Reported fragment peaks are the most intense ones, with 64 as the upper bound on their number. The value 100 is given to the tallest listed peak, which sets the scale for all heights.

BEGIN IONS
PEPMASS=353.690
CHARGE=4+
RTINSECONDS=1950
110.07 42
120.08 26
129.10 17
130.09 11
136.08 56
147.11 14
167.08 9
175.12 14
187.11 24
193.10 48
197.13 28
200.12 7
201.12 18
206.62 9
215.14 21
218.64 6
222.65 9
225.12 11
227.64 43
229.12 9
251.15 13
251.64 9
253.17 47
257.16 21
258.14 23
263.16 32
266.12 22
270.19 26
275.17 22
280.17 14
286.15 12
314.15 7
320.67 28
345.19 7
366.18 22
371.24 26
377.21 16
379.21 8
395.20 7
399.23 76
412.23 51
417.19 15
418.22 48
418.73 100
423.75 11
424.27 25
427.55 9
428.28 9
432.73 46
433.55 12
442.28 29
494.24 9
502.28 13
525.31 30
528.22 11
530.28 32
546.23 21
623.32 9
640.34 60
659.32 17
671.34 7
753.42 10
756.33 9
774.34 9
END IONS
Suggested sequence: LREMELDLHQK [0.99]
Modified residues: none; Formula: C60H102N18O19S; Share of listed intensity explained: 59%; Protein match: Trichoplein keratin filament-binding protein (TCHP, Q9BT92); Location: 150-160; Taxon: Homo sapiens; Observed mass: 1410.731 Da; Residues the ladder does not order: none
Fragment ions: {"imm(H)": 110.07, "y1-H2O": 129.10, "y1-NH3": 130.09, "y1": 147.11, "b3²⁺": 200.12, "internal-LD-CO": 201.12, "y3²⁺": 206.62, "internal-LD": 229.12, "internal-LH": 251.15, "b2-NH3": 253.17, "y2-H2O": 257.16, "y2-NH3": 258.14, "y4²⁺": 263.16, "internal-HQ": 266.12, "b2": 270.19, "y2": 275.17, "internal-RE": 286.15, "y5²⁺": 320.67, "internal-DLH": 366.18, "a3": 371.24, "y6²⁺": 377.21, "internal-LHQ": 379.21, "y3-NH3": 395.20, "b3": 399.23, "y3": 412.23, "internal-REM": 417.19, "y7-H2O²⁺": 432.73, "y10³⁺": 433.55, "internal-DLHQ": 494.24, "a4": 502.28, "y4": 525.31, "b4": 530.28, "internal-REME": 546.23, "y5-NH3": 623.32, "y5": 640.34, "b5": 659.32, "y6": 753.42}

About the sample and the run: Sample species: Homo sapiens. The proteins had been digested by trypsin. Fragmentation method: HCD.